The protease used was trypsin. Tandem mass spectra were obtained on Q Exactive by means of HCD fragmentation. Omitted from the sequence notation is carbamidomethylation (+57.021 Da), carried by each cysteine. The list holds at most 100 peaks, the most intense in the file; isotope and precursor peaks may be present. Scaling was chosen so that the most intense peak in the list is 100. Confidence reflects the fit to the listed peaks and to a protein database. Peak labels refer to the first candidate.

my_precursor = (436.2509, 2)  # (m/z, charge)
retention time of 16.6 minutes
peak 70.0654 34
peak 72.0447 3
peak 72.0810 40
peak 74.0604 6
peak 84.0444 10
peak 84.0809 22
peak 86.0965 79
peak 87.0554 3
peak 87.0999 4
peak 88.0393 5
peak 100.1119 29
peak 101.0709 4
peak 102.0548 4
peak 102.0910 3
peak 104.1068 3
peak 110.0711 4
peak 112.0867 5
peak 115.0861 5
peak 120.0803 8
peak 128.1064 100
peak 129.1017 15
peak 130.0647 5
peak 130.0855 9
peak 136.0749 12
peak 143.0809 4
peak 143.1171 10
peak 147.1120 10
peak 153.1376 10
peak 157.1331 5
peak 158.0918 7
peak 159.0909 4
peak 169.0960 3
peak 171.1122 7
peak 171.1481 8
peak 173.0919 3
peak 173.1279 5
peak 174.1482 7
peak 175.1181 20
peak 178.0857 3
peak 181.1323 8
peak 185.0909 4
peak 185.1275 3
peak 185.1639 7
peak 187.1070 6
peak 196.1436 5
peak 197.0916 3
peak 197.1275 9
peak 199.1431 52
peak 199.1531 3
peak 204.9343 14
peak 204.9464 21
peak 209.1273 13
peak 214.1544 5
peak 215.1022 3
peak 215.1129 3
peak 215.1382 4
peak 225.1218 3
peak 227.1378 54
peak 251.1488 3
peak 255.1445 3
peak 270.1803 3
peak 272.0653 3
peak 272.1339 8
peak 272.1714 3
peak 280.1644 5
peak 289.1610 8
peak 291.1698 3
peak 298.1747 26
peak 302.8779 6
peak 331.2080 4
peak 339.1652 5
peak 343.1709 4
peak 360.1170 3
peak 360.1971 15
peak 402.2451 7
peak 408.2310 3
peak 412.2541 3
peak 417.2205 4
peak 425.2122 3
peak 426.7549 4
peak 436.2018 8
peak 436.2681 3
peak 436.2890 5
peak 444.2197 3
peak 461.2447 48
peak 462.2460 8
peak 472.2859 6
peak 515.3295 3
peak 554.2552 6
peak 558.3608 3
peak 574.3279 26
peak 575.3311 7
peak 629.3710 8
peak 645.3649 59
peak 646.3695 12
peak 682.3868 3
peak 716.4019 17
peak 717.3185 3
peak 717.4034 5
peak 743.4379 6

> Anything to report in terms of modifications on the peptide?
Yes. To be listed: acetylation on the N-terminus.

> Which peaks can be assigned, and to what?
175.1181: y1
289.1610: y3
360.1971: y4
461.2447: y5
574.3279: y6
645.3649: y7
716.4019: y8
227.1378: b2
298.1747: b3
158.0918: y1-NH3
215.1129: y2-NH3
272.1339: y3-NH3
343.1709: y4-NH3
444.2197: y5-NH3
209.1273: b2-H2O
280.1644: b3-H2O
128.1064: a1
199.1431: a2
270.1803: a3
115.0861: AA-CO internal
143.0809: AA internal
157.1331: AL-CO internal
173.0919: TA internal
185.1275: AL internal
197.1275: LT-H2O internal
215.1382: LT internal
74.0604: imm(T)
86.0965: imm(L/I)
112.0867: imm(R-NH3)
87.0999: imm(L/I) M+1
462.2460: y5 M+1
575.3311: y6 M+1
646.3695: y7 M+1
717.4034: y8 M+1

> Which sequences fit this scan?
(ac)-LAALTAGGR
Est. probability: 85%

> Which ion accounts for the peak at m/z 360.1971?
m/z 360.1971: y4, the last 4 residues (AGGR), charge 1+.

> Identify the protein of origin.
Carnitine O-palmitoyltransferase 1, muscle isoform (Cpt1b, Q924X2), residues 381 to 389.